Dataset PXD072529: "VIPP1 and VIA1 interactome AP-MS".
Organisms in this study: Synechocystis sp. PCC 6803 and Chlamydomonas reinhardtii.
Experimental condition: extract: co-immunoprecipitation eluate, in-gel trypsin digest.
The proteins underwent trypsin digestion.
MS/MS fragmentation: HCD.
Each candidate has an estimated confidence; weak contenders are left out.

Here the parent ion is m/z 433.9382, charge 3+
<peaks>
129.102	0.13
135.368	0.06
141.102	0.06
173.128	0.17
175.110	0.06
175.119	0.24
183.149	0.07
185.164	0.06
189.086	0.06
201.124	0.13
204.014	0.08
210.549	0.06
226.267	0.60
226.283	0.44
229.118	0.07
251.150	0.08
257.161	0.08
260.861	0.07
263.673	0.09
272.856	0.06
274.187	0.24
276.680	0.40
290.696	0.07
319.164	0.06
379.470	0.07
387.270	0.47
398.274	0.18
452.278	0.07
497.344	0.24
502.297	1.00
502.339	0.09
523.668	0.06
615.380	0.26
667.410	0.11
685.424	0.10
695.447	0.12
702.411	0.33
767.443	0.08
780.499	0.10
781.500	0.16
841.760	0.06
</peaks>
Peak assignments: y1 +R at 175.119, y2 +V at 274.187, y3 +I at 387.270, y4 +D at 502.297, y5 +L at 615.380, y6 +S at 702.411, b4 at 398.274, b5 +V at 497.344, b7 +TS at 685.424, y2-NH3 at 257.161, b6-H2O++ at 290.696, b7-H2O at 667.410, b8-H2O at 780.499, internal-VT-CO at 173.128, internal-TS at 189.086, internal-VT at 201.124, internal-LD at 229.118
Leading candidate: KVIGVTSLDIVR
Est. probability: 99%
Molecular formula: C58H106N16O17; Error: +0.4 ppm; Bonds covered: 8 of 11; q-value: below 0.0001; Protein: malate dehydrogenase (MDH2, P93106); Location: 177-188; Organism: Chlamydomonas reinhardtii; Order taken from the database: K1-G4